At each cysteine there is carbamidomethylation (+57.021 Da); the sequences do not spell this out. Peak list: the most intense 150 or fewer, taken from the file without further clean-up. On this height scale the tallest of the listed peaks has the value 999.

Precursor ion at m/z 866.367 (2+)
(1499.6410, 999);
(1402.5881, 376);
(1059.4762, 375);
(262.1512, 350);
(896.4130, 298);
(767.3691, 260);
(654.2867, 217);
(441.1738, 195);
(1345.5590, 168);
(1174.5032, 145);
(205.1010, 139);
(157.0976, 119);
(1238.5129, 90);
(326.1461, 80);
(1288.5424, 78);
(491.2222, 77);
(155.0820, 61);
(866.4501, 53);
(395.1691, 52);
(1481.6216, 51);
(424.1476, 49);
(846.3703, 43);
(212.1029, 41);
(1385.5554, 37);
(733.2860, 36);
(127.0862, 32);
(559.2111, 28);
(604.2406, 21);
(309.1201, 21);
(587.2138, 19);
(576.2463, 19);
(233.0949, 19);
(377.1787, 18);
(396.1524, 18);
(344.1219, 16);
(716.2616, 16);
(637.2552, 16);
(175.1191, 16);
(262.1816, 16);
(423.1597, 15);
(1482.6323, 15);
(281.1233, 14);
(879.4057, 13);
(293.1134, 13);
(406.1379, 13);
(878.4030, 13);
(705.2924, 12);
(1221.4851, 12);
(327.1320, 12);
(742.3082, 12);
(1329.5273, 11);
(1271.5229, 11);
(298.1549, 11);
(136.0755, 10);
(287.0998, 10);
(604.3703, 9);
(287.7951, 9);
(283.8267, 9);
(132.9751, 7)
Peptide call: TMPGGNDYELYNDSR [near certain]
Mods: none | Elemental formula: C72H106N20O28S | Intensity explained: 85% | Cleavages seen: 13 of 14 | Source protein: Phosphomannomutase (LOC113508098, A0A7E5X131) | Organism: Trichoplusia ni | Measured neutral mass: 1730.719 Da
Annotation: 127.0862 internal PG-CO | 136.0755 immonium Y | 155.0820 internal PG | 175.1191 y1 | 205.1010 a2 | 212.1029 internal PGG | 233.0949 b2 | 262.1512 y2 | 287.0998 internal GND | 293.1134 internal YE | 326.1461 internal PGGN | 344.1219 internal GGND | 377.1787 y3 | 441.1738 internal PGGND | 491.2222 y4 | 604.2406 internal PGGNDY | 637.2552 y5-NH3 | 654.2867 y5 | 767.3691 y6 | 878.4030 y7-H2O | 879.4057 y7-H2O isotope | 896.4130 y7 | 1059.4762 y8 | 1174.5032 y9 | 1271.5229 y10-NH3 | 1288.5424 y10 | 1345.5590 y11 | 1385.5554 y12-NH3 | 1402.5881 y12 | 1481.6216 y13-H2O | 1482.6323 y13-H2O isotope | 1499.6410 y13

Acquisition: The study's record names Spodoptera frugiperda and Trichoplusia ni. Conditions of this sample: strain: High Five; material: cells; extract: tryptic peptides, high pH reversed-phase prefractionated; method: MaxQuant Andromeda peak list, HCD FTMS. Digestion was done with trypsin. The peak lists were processed by MaxQuant, which moves fragments of known charge to their 1+ m/z.